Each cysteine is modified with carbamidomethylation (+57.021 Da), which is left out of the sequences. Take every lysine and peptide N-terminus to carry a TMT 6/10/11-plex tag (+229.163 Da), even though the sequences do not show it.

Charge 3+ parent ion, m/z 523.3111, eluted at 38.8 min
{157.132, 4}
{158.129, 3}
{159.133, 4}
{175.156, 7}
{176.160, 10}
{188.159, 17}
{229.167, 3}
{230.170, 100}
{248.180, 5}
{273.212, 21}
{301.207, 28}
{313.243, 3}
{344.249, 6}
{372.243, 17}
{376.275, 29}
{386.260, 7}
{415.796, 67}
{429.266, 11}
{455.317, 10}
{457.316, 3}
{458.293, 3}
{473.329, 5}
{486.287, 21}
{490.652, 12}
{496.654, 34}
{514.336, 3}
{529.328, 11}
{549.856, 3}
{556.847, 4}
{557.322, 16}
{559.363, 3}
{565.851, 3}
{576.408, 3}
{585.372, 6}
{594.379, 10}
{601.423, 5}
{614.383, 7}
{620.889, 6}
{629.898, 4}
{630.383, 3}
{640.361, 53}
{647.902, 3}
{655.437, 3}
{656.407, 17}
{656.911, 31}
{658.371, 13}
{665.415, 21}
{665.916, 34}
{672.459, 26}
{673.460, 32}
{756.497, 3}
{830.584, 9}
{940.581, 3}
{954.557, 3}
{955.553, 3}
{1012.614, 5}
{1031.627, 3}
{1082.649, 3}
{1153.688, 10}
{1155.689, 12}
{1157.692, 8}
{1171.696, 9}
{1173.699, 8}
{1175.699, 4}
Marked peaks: 376.275: y1+ +K; 830.584: y3+ +PK; 415.796: y3++; 301.207: b1+ +A; 372.243: b2+ +A; 429.266: b3+ +G; 486.287: b4+ +G; 557.322: b5+ +A; 457.316: y4-H3PO4++; 549.856: y7-H3PO4++; 585.372: y8-H3PO4++; 640.361: b6-H3PO4+; 273.212: a1+; 344.249: a2+; 458.293: a4+; 529.328: a5+; 490.652: precursor-H3PO4+++; 230.170: tag ion
Possible peptides:
#1 AAGGAT(ph)PKK (confidence 99%)
Formula: C58[13C]12H122N14[15N]3O20P; Matched intensity: 50%; Bonds covered: 7 of 8; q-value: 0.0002; Source protein: Histone H1.2 (H1-2, P16403); Protein positions: 141-149; Species: Homo sapiens; Neutral mass: 1566.911 Da

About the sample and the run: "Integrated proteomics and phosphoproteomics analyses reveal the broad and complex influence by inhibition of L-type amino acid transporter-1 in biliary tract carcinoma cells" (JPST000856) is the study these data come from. Sampled organism(s): Homo sapiens. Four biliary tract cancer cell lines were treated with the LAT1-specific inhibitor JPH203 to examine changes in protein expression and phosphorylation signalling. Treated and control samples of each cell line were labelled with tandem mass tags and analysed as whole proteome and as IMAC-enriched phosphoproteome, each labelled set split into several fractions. Experimental condition: strain: KKU-213; material: biliary tract cancer cells; extract: IMAC phosphopeptide enrichment. Protease: trypsin. Source instrument: Q Exactive.